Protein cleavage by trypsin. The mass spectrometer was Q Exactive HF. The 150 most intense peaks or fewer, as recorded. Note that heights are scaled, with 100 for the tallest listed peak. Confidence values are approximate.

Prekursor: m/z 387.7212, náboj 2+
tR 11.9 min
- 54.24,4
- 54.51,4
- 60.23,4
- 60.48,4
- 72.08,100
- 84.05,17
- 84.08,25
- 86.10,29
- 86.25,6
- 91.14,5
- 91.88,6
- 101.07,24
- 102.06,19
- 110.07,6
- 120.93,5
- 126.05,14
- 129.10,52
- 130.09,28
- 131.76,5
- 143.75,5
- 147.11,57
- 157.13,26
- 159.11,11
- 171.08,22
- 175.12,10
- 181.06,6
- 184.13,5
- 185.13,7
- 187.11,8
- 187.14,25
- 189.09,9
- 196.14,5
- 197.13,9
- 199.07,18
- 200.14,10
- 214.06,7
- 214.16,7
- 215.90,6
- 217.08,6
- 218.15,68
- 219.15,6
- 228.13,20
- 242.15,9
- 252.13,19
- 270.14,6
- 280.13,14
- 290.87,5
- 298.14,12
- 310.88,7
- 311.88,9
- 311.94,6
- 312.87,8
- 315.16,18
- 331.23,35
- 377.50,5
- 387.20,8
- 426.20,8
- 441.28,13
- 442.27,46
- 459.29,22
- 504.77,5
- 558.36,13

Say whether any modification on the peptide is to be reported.
No, none.

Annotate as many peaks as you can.
147.11: y1 +K, 218.15: y2 +A, 331.23: y3 +I, 459.29: y4 +Q, 558.36: y5 +V, 217.08: b2 +ES, 129.10: y1-H2O, 130.09: y1-NH3, 200.14: y2-H2O, 441.28: y4-H2O, 442.27: y4-NH3, 199.07: b2-H2O, 298.14: b3-H2O, 426.20: b4-H2O, 102.06: a1, 189.09: a2, 157.13: int(IA-CO), 159.11: int(SV-CO), 185.13: int(IA), 187.11: int(SV), 214.16: int(QI-CO), 228.13: int(VQ), 242.15: int(QI), 315.16: int(SVQ), 72.08: imm V, 84.05: imm E-H2O, 84.08: imm K-NH3, 86.10: imm L/I, 101.07: imm Q, 219.15: y2 iso1

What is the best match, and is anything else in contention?
ESVQIAK (confidence 98%)

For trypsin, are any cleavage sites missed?
No missed sites.